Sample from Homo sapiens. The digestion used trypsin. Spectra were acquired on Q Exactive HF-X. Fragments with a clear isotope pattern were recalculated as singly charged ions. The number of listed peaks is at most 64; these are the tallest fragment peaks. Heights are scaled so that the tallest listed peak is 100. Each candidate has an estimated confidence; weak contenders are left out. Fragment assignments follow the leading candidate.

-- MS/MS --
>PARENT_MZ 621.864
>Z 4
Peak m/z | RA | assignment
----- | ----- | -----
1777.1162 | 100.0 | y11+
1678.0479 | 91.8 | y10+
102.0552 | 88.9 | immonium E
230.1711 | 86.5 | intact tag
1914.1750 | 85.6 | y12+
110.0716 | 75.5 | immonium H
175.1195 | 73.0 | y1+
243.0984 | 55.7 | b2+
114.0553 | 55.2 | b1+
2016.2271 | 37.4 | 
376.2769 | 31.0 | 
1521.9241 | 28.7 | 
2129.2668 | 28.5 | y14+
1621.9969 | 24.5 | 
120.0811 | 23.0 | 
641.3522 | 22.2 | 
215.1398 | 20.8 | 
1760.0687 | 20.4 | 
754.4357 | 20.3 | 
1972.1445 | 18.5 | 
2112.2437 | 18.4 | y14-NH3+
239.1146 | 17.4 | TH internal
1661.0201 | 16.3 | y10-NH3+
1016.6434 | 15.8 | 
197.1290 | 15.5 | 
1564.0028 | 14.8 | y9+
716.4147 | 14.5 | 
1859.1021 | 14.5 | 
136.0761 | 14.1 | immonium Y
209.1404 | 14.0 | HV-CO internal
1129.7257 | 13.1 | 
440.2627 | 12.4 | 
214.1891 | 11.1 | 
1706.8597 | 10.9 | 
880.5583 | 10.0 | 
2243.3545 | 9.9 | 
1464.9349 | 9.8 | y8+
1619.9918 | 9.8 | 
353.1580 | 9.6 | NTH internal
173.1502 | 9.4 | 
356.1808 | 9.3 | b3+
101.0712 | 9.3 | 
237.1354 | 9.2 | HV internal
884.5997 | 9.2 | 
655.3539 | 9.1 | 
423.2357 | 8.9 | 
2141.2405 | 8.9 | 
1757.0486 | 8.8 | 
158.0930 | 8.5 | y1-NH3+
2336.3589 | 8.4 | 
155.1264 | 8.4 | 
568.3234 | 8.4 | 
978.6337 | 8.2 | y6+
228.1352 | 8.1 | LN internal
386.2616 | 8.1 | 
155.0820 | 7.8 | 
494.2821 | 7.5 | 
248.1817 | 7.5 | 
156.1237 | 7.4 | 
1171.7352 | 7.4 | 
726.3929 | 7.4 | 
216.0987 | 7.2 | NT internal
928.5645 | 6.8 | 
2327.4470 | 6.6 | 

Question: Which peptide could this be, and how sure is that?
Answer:
1. [Acetyl]-AELNTHVNVK[TMT6plex]EK[TMT6plex]IYAVR 99%

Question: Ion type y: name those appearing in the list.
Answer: y1, y6, y8, y9, y10, y11, y12 and y14.

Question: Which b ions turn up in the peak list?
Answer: b1, b2 and b3.

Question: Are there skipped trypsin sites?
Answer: Count: 2. Location: after K10 and K12.

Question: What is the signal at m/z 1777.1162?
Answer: The m/z 1777.1162 peak is y11+, meaning the last 11 residues (VNVKEKIYAVR), charge 1+.